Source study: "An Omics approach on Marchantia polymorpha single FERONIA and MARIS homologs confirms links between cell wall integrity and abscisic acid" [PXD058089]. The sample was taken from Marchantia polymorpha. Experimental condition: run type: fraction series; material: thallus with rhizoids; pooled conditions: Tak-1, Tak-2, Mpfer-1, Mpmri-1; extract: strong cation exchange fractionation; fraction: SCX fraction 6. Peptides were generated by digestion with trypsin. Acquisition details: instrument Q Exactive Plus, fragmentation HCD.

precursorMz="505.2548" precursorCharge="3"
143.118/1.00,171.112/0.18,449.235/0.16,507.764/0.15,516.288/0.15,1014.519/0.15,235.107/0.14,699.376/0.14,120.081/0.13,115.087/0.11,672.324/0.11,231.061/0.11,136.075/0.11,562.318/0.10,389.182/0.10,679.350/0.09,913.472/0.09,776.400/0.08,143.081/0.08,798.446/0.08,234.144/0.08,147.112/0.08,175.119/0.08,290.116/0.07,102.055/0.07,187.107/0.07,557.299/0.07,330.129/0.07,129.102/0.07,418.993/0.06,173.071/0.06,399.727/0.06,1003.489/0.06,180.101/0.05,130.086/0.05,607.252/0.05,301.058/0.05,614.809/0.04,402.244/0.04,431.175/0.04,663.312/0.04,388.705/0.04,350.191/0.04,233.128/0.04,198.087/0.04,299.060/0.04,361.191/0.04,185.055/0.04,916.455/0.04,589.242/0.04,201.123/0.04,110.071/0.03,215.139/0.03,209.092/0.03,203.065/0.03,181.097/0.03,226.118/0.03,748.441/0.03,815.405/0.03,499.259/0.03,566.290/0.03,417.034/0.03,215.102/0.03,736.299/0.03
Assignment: GIDDVTDVHISQSK
Reliability: 99%
Modified residues: none
Chemical formula: C63H104N18O25
Calculated mass: 1512.7420 Da
Precursor error: +0.4 ppm
Intensity explained: 58%
Bonds covered: 11 of 13
Source protein: HMA domain-containing protein (AXG93_638s1140, A0A176W7K7)
Protein's organism: Marchantia polymorpha
Order not fixed by the main ion series: G1-I2, S11-Q12
Annotated peaks: y1 = 147.112; y2 = 234.144; y4 = 449.235; y5 = 562.318; y6 = 699.376; y6++ = 350.191; y7 = 798.446; y7++ = 399.727; y8 = 913.472; y9 = 1014.519; y9++ = 507.764; y10++ = 557.299; y11++ = 614.809; y12++ = 672.324; b2 = 171.112; y1-H2O = 129.102; y1-NH3 = 130.086; a2 = 143.118; int DV-CO = 187.107; int VT = 201.123; int DD-CO = 203.065; int DV = 215.102; int DD = 231.061; int DDV = 330.129; int DDVT = 431.175; H immonium = 110.071